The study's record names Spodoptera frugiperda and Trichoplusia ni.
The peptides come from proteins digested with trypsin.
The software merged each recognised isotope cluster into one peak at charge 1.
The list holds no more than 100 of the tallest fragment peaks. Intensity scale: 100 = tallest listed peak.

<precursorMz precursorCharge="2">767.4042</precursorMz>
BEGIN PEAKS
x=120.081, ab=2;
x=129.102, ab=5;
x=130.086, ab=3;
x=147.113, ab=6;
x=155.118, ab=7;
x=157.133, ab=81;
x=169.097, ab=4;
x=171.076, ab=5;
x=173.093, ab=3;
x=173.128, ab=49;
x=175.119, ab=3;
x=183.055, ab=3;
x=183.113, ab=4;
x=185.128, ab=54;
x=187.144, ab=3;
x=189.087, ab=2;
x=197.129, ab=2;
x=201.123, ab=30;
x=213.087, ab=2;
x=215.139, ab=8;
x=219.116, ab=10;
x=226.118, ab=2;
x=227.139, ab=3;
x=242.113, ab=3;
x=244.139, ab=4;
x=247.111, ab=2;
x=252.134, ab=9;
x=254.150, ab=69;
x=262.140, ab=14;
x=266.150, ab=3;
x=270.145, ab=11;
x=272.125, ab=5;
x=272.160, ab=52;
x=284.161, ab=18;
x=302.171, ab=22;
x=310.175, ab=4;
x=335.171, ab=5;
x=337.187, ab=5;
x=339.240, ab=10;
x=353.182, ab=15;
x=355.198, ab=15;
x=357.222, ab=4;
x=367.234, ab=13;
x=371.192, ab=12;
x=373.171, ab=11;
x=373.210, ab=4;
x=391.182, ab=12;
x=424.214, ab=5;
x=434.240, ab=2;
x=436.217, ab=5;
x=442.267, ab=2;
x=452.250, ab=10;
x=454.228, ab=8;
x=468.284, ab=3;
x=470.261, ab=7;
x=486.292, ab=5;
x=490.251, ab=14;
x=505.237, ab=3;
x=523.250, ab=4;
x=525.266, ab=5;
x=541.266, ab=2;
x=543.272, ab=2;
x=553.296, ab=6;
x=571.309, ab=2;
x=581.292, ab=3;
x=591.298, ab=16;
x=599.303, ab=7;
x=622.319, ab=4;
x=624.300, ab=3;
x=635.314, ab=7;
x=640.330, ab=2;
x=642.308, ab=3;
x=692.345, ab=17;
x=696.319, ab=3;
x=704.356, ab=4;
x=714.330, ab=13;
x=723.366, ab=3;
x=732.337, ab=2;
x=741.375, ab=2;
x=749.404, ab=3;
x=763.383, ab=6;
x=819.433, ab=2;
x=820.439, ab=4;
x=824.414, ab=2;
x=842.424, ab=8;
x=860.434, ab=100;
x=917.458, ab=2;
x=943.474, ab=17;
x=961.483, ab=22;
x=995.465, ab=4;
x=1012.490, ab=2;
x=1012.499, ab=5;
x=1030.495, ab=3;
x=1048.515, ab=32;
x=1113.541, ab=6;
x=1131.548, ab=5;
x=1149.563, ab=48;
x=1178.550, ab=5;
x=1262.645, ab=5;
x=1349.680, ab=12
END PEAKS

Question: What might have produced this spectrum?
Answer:
#1 AISITSTPATTVEDK - 99%

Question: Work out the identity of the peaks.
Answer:
860.43,y8
157.13,a2
254.15,b3-H2O
185.13,b2
272.16,b3
173.13,internal-IS-CO
1149.56,y11
1048.52,y10
201.12,internal-IS
302.17,internal-SIT
961.48,y9
284.16,internal-SIT-H2O
943.47,y9-H2O
692.35,y6
591.30,y5
490.25,y4
262.14,y2
367.23,b4-H2O
1349.68,y13
391.18,y3
371.19,internal-TPAT
373.17,y3-H2O
270.15,internal-TPA
252.13,internal-TPA-H2O
215.14,internal-IT
842.42,y8-H2O
599.30,internal-PATTVE
470.26,internal-PATTV
147.11,y1
763.38,y7
171.08,internal-TS-H2O
1262.65,y12
486.29,b5
1131.55,y11-H2O
129.10,y1-H2O
169.10,internal-PA
183.11,internal-IS-H2O
373.21,internal-ATTV
723.37,y14-NH3 2+
130.09,y1-NH3
187.14,internal-IT-CO
173.09,internal-AT
468.28,b5-H2O
1030.50,y10-H2O
197.13,internal-IT-H2O
189.09,internal-TS

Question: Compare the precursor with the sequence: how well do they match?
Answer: Error +0.3 ppm vs. calculated m/z 767.4040.

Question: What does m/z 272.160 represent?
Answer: m/z 272.160 is b3: the first 3 residues (AIS), charge 1+.